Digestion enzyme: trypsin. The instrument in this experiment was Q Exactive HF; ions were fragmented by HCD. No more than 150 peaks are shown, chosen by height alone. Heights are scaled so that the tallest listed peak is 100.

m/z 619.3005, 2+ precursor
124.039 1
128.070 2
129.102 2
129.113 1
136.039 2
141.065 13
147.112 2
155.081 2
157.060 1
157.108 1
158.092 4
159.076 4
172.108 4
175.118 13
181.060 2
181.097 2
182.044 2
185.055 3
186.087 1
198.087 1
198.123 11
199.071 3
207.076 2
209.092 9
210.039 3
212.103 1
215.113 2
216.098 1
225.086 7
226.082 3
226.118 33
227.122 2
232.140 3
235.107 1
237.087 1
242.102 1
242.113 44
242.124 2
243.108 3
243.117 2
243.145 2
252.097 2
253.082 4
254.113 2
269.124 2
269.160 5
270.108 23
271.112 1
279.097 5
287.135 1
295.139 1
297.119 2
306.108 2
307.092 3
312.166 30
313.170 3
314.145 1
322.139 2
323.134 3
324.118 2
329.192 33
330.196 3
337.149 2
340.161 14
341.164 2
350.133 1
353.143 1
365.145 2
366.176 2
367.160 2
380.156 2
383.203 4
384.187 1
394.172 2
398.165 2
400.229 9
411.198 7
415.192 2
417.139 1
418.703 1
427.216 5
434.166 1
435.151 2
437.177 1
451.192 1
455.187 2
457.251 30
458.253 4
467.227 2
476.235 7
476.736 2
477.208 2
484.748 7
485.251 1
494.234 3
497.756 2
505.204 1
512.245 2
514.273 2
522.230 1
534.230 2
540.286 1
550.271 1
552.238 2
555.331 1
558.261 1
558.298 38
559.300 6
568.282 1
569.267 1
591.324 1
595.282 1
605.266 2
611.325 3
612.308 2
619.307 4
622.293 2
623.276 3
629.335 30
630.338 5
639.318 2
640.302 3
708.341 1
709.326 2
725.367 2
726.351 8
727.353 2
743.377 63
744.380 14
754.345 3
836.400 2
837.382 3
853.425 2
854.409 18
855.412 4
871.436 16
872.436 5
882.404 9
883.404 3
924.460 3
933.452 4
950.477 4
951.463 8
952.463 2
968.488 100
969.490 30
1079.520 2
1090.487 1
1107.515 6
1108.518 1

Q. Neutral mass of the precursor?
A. 1236.586 Da, found by subtracting 1.00728 from the m/z and multiplying the difference by 2.

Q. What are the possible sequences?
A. (+26)-NEPQNATGAPGR
Probability: 90%

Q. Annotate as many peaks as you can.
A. 129.113 imm(R), 141.065 b_1, 155.081 int PG, 157.108 y_1-H2O, 158.092 y_1-NH3, 159.076 int TG, 175.118 y_1, 186.087 int NA, 198.123 int PQ-CO, 215.113 y_2-NH3, 226.118 int PQ, 227.122 int PQ M+1, 232.140 y_2, 242.113 a_2, 243.108 int QN, 243.117 a_2 M+1, 252.097 b_2-H2O, 253.082 b_2-NH3, 269.124 int NAT-H2O, 270.108 b_2, 271.112 b_2 M+1, 287.135 int NAT, 312.166 y_3-NH3, 313.170 y_3-NH3 M+1, 314.145 int QNA, 329.192 y_3, 330.196 y_3 M+1, 340.161 int PQN, 341.164 int PQN M+1, 350.133 b_3-NH3, 367.160 b_3, 383.203 y_4-NH3, 400.229 y_4, 411.198 int PQNA, 415.192 int QNAT, 427.216 y_9-H2O²⁺, 457.251 y_5, 458.253 y_5 M+1, 476.235 y_10-NH3²⁺, 476.736 y_10-NH3²⁺ M+1, 477.208 b_4-H2O, 484.748 y_10²⁺, 485.251 y_10²⁺ M+1, 512.245 int PQNAT, 540.286 y_6-H2O, 558.298 y_6, 559.300 y_6 M+1, 569.267 int PQNATG, 611.325 y_7-H2O, 612.308 y_7-NH3, 629.335 y_7, 630.338 y_7 M+1, 725.367 y_8-H2O, 726.351 y_8-NH3, 727.353 y_8-NH3 M+1, 743.377 y_8, 744.380 y_8 M+1, 853.425 y_9-H2O, 854.409 y_9-NH3, 855.412 y_9-NH3 M+1, 871.436 y_9, 872.436 y_9 M+1, 950.477 y_10-H2O, 951.463 y_10-NH3, 952.463 y_10-NH3 M+1, 968.488 y_10, 969.490 y_10 M+1, 1079.520 y_11-H2O

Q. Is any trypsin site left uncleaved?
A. Zero.

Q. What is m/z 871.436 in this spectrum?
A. m/z 871.436 is assigned as y_9, that is, the last 9 residues (QNATGAPGR), charge 1+.